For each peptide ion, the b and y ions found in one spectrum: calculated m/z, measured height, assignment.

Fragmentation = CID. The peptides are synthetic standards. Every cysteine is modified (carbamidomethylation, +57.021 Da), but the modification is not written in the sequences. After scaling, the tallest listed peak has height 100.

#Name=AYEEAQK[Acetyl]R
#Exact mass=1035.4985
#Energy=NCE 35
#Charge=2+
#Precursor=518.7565
m/z,Intensity,Ion
175.119,10,y1
235.108,58,b2
272.664,6,y4²⁺
345.224,59,y2
364.150,27,b3
401.706,41,y6²⁺
473.283,81,y3
483.238,20,y7²⁺
493.193,38,b4
544.320,77,y4
564.230,37,b5
673.363,100,y5
692.289,22,b6
802.405,95,y6
862.394,16,b7

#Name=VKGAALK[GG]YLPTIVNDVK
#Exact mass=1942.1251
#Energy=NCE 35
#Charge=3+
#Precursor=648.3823
m/z,Intensity,Ion
228.171,2,b2
246.181,5,y2
285.192,2,b3
356.229,2,b4
391.748,2,b7²⁺
427.266,3,b5
443.256,31,y8²⁺
473.279,4,b8²⁺
475.251,2,y4
499.798,4,y9²⁺
529.821,100,b9²⁺
540.350,15,b6
574.320,6,y5
578.348,4,b10²⁺
628.872,4,b11²⁺
685.414,4,b12²⁺
687.404,4,y6
702.398,2,y11²⁺
734.948,2,b13²⁺
758.940,1,y12²⁺
782.488,4,b7
788.451,4,y7
849.483,16,b15²⁺
858.488,8,y15²⁺
885.504,69,y8
899.017,3,b16²⁺
945.552,3,b8
998.588,2,y9
1058.636,13,b9
1161.651,1,y10

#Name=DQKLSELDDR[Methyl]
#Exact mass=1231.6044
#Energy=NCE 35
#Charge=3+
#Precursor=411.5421
m/z,Intensity,Ion
189.135,10,y1
210.098,3,y3²⁺
243.140,1,b4²⁺
244.093,17,b2
266.640,37,y4²⁺
286.656,5,b5²⁺
304.162,32,y2
331.161,4,y5²⁺
351.177,23,b6²⁺
372.188,4,b3
374.677,9,y6²⁺
419.188,85,y3
431.219,4,y7²⁺
465.232,6,b8²⁺
485.272,8,b4
495.267,100,y8²⁺
522.746,2,b9²⁺
532.273,42,y4
559.296,2,y9²⁺
572.304,8,b5
661.315,5,y5
701.346,29,b6

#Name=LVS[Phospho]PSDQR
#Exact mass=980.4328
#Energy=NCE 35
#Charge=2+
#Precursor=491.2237
m/z,Intensity,Ion
175.119,3,y1
213.160,27,b2
301.648,2,y5²⁺
303.178,100,y2
380.158,57,b3
385.147,11,y6²⁺
418.204,4,y3
434.682,15,y7²⁺
505.237,8,y4
564.243,2,b5
602.289,87,y5
679.270,60,b6
769.288,86,y6
807.328,1,b7
868.356,2,y7

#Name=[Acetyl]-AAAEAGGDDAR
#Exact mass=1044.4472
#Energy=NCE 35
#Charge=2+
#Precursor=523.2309
m/z,Intensity,Ion
175.119,4,y1
185.092,5,b2
246.156,5,y2
256.129,17,b3
361.183,6,y3
385.172,39,b4
395.670,4,y8²⁺
431.188,8,y9²⁺
456.209,74,b5
466.707,21,y10²⁺
476.210,10,y4
513.230,56,b6
533.231,42,y5
570.252,13,b7
590.253,100,y6
661.290,50,y7
685.279,6,b8
790.333,19,y8
800.306,5,b9
861.370,3,y9
871.343,10,b10

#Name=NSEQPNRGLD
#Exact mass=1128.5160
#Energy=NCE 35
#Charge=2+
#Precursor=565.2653
m/z,Intensity,Ion
202.082,15,b2
247.129,2,y2
304.150,2,y3
331.125,19,b3
336.177,2,y6²⁺
400.206,4,y7²⁺
413.694,2,b7²⁺
442.204,11,b8²⁺
459.183,30,b4
460.251,15,y4
464.728,10,y8²⁺
498.746,86,b9²⁺
508.244,13,y9²⁺
556.236,62,b5
574.294,4,y5
670.279,2,b6
671.347,100,y6
799.406,23,y7
826.380,8,b7
883.402,5,b8
928.448,9,y8
996.486,2,b9